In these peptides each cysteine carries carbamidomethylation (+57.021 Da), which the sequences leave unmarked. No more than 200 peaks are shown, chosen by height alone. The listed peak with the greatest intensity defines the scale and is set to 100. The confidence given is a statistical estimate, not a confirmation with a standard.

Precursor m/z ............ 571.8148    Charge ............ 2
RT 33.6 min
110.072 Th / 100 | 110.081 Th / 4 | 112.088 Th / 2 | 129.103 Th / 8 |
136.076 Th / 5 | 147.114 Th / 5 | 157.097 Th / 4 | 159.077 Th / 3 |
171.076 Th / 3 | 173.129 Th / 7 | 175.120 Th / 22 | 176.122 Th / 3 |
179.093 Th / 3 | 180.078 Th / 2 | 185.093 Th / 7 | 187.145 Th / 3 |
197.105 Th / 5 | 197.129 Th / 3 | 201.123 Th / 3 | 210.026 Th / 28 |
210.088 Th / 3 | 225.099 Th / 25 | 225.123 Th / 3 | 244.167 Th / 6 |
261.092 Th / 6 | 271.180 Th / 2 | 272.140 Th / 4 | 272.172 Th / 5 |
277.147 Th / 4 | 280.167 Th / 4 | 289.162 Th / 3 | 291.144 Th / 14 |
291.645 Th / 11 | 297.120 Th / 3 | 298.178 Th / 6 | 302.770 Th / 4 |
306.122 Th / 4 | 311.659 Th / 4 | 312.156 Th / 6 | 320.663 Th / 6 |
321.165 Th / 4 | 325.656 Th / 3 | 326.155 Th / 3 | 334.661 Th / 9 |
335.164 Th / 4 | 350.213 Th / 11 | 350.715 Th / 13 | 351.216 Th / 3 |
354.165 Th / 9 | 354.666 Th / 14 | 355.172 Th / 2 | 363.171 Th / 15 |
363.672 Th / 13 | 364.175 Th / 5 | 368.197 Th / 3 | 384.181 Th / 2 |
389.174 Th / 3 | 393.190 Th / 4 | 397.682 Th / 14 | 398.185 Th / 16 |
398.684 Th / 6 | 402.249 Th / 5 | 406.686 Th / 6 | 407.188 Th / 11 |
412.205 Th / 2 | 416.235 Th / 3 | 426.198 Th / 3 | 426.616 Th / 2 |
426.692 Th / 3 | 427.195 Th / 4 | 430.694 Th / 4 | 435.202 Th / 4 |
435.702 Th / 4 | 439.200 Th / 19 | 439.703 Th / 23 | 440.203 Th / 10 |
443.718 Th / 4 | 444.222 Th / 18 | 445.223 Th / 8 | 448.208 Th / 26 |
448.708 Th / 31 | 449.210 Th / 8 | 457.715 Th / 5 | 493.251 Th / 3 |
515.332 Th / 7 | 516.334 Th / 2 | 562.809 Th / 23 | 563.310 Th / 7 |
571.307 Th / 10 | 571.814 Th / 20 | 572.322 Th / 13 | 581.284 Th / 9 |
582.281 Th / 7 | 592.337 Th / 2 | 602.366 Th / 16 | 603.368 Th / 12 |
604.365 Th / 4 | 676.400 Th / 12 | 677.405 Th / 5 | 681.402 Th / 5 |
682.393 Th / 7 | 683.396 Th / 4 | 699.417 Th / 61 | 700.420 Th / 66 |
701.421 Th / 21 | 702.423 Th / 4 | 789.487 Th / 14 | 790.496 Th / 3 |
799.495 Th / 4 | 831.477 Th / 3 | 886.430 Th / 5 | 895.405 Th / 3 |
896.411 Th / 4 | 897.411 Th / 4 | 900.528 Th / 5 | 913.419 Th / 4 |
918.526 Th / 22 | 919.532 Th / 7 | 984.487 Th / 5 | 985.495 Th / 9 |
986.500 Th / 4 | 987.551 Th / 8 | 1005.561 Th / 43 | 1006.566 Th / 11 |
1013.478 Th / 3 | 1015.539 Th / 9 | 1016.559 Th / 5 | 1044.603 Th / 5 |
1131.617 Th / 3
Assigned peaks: immonium H at 110.072; y9 at 1005.561; b2 at 225.099; precursor-H2O 2+ at 562.809; y8 at 918.526; y1 at 175.120; precursor 2+ at 571.814; y7 at 789.487; y6 at 676.400; y9 13C at 1006.566; y9-H2O at 987.551; precursor-H2O 2+ 13C at 563.310; y8 13C at 919.532; a2 at 197.105; y8-H2O at 900.528; y6 13C at 677.405; y7 13C at 790.496; y1 13C at 176.122; y2-NH3 at 271.180; immonium R-NH3 at 112.088
Best match: HSELSTVTLR [98%]
Elemental formula: C48H83N15O17
Precursor mass error: +5.2 ppm
Explained intensity: 28%
Bond coverage: 5 of 9
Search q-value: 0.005
Residues the ladder does not order: S5-L9

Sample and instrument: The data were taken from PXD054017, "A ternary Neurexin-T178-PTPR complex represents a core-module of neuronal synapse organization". The study covers Mus musculus and Rattus norvegicus. The proteins underwent trypsin digestion. Frag. method: HCD.